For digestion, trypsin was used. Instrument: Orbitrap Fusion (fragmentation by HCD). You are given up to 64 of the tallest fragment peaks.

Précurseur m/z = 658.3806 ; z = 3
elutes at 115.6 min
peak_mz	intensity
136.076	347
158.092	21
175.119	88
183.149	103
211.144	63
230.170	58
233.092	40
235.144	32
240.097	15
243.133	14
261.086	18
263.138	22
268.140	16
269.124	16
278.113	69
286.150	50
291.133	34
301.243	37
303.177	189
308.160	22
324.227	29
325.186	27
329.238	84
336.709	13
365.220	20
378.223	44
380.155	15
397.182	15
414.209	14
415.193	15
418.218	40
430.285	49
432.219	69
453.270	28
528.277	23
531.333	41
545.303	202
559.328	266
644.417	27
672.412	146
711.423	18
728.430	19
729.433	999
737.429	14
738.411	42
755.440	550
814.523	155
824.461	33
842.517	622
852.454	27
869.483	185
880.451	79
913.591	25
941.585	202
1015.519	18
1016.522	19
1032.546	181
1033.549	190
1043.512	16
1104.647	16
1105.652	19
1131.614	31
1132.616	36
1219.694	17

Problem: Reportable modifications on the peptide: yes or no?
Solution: Yes, report a TMT 6/10/11-plex tag on the N-terminus.

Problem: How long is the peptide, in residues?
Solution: Residue count: 15.

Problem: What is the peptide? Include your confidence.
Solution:
#1 (+229.16)-VTELGLVYNPILEQR | almost certain, 99%

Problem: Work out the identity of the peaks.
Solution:
- 136.08: Y immonium
- 158.09: y_1-NH3
- 175.12: y_1
- 183.15: PI-CO internal
- 211.14: PI internal
- 230.17: tag ion
- 235.14: VY-CO internal
- 243.13: EL internal
- 263.14: VY internal
- 278.11: YN internal
- 286.15: y_2-NH3
- 301.24: a_1
- 303.18: y_2
- 324.23: PIL internal
- 325.19: NPI internal
- 329.24: b_1
- 378.22: y_6++
- 414.21: y_3-H2O
- 415.19: y_3-NH3
- 430.29: b_2
- 432.22: y_3
- 453.27: PILE internal
- 528.28: y_4-NH3
- 531.33: a_3
- 545.30: y_4
- 559.33: b_3
- 644.42: a_4
- 672.41: b_4
- 711.42: b_5-H2O
- 729.43: b_5
- 737.43: y_6-H2O
- 738.41: y_6-NH3
- 755.44: y_6
- 814.52: a_6
- 842.52: b_6
- 852.45: y_7-NH3
- 869.48: y_7
- 913.59: a_7
- 941.59: b_7
- 1015.52: y_8-NH3
- 1016.52: y_8-NH3 iso1
- 1032.55: y_8
- 1033.55: y_8 iso1
- 1104.65: b_8
- 1105.65: b_8 iso1
- 1131.61: y_9
- 1132.62: y_9 iso1